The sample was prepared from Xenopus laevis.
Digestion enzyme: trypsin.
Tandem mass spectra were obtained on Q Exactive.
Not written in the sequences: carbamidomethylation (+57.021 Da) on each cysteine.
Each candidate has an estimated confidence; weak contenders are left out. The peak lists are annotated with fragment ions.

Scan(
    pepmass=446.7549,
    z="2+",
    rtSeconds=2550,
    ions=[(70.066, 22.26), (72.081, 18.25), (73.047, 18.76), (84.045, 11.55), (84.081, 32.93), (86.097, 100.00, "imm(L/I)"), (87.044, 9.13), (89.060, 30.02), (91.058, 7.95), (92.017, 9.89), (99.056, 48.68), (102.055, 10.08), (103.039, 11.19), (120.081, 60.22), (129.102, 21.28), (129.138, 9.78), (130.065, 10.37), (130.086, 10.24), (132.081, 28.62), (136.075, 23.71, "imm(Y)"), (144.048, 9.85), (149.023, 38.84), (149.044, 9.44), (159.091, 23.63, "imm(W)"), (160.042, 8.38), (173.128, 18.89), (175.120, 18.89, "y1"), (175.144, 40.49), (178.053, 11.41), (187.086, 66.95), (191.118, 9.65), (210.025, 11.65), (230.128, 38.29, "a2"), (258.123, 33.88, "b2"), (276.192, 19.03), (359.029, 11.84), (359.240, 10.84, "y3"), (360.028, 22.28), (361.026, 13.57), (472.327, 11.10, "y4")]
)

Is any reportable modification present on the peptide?
No modifications to list.

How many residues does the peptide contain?
It contains 7 residues.

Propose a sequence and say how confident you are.
AWYLIAR (confidence 0.90)

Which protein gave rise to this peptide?
N-alpha-acetyltransferase 40 (naa40, Q6NUH2), residues 106 to 112; it is shared, with other genes numbering 2.